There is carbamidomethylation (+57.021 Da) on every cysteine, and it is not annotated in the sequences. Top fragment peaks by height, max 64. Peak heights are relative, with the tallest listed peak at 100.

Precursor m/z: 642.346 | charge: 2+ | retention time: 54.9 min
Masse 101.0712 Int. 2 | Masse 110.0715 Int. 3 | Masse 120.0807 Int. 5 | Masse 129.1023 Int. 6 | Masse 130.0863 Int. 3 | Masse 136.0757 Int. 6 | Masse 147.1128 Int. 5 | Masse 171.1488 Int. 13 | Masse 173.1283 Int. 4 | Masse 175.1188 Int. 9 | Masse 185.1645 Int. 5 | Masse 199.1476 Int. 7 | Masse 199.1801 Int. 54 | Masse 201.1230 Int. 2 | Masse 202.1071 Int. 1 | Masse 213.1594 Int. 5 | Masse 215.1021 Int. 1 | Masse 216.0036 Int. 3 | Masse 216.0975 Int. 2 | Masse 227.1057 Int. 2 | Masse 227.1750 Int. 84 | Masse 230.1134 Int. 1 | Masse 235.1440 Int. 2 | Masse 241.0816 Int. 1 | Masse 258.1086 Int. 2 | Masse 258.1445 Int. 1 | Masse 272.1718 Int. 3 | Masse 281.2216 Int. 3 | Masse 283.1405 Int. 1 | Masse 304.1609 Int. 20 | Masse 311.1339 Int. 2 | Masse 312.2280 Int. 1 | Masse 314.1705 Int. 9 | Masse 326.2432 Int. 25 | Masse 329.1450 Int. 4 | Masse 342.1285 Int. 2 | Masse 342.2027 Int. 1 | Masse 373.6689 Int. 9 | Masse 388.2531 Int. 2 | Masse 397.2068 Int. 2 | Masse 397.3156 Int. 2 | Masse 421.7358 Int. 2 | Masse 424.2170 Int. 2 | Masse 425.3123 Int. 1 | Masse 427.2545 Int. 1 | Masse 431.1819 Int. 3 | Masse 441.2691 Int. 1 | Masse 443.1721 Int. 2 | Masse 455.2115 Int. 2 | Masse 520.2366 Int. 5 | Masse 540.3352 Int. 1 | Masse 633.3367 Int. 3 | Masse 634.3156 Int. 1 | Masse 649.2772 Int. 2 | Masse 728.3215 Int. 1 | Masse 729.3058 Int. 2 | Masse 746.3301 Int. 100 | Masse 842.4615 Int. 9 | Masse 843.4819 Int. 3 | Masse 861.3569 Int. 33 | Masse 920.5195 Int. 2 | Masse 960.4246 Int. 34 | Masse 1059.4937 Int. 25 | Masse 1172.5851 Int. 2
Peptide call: QEAIPEDIIQK (highly likely)
Mods: none
Molecular formula: C56H94N14O20
Bonds covered: 5 of 10
From protein: Insulin-degrading enzyme (Ide, Q8CGB9)
Organism: Mus musculus
Neutral mass: 1282.677 Da
Fragment annotation:
Masse 101.0712 Int. 2 <a1> | Masse 110.0715 Int. 3 <unassigned> | Masse 120.0807 Int. 5 <unassigned> | Masse 129.1023 Int. 6 <y1-H2O> | Masse 130.0863 Int. 3 <y1-NH3> | Masse 136.0757 Int. 6 <unassigned> | Masse 147.1128 Int. 5 <y1> | Masse 171.1488 Int. 13 <unassigned> | Masse 173.1283 Int. 4 <unassigned> | Masse 175.1188 Int. 9 <unassigned> | Masse 185.1645 Int. 5 <unassigned> | Masse 199.1476 Int. 7 <unassigned> | Masse 199.1801 Int. 54 <unassigned> | Masse 201.1230 Int. 2 <unassigned> | Masse 202.1071 Int. 1 <unassigned> | Masse 213.1594 Int. 5 <unassigned> | Masse 215.1021 Int. 1 <unassigned> | Masse 216.0036 Int. 3 <unassigned> | Masse 216.0975 Int. 2 <unassigned> | Masse 227.1057 Int. 2 <unassigned> | Masse 227.1750 Int. 84 <unassigned> | Masse 230.1134 Int. 1 <a2> | Masse 235.1440 Int. 2 <unassigned> | Masse 241.0816 Int. 1 <b2-NH3> | Masse 258.1086 Int. 2 <b2> | Masse 258.1445 Int. 1 <y2-NH3> | Masse 272.1718 Int. 3 <unassigned> | Masse 281.2216 Int. 3 <unassigned> | Masse 283.1405 Int. 1 <unassigned> | Masse 304.1609 Int. 20 <unassigned> | Masse 311.1339 Int. 2 <b3-H2O> | Masse 312.2280 Int. 1 <unassigned> | Masse 314.1705 Int. 9 <unassigned> | Masse 326.2432 Int. 25 <unassigned> | Masse 329.1450 Int. 4 <b3> | Masse 342.1285 Int. 2 <unassigned> | Masse 342.2027 Int. 1 <unassigned> | Masse 373.6689 Int. 9 <unassigned> | Masse 388.2531 Int. 2 <y3> | Masse 397.2068 Int. 2 <unassigned> | Masse 397.3156 Int. 2 <unassigned> | Masse 421.7358 Int. 2 <y7^2> | Masse 424.2170 Int. 2 <b4-H2O> | Masse 425.3123 Int. 1 <unassigned> | Masse 427.2545 Int. 1 <unassigned> | Masse 431.1819 Int. 3 <unassigned> | Masse 441.2691 Int. 1 <unassigned> | Masse 443.1721 Int. 2 <unassigned> | Masse 455.2115 Int. 2 <unassigned> | Masse 520.2366 Int. 5 <unassigned> | Masse 540.3352 Int. 1 <unassigned> | Masse 633.3367 Int. 3 <prec-H2O^2> | Masse 634.3156 Int. 1 <unassigned> | Masse 649.2772 Int. 2 <unassigned> | Masse 728.3215 Int. 1 <unassigned> | Masse 729.3058 Int. 2 <unassigned> | Masse 746.3301 Int. 100 <unassigned> | Masse 842.4615 Int. 9 <y7> | Masse 843.4819 Int. 3 <unassigned> | Masse 861.3569 Int. 33 <unassigned> | Masse 920.5195 Int. 2 <unassigned> | Masse 960.4246 Int. 34 <unassigned> | Masse 1059.4937 Int. 25 <unassigned> | Masse 1172.5851 Int. 2 <unassigned>
Likely also present: LLVVDPETDER [z=2] - y1 175.1188, b2 227.1750, y2 304.1609, b3 326.2432, b4 425.3123, y4 520.2366, b5 540.3352, y5 649.2772, y6 746.3301, y7 861.3569, y8 960.4246, y9 1059.4937, y10 1172.5851

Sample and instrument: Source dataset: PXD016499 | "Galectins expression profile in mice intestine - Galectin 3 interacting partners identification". Organism(s): Mus musculus. Sample details: strain: C57BL/6; material: jejunum enterocytes. Enzymatic digestion was performed using trypsin. Fragmentation: HCD.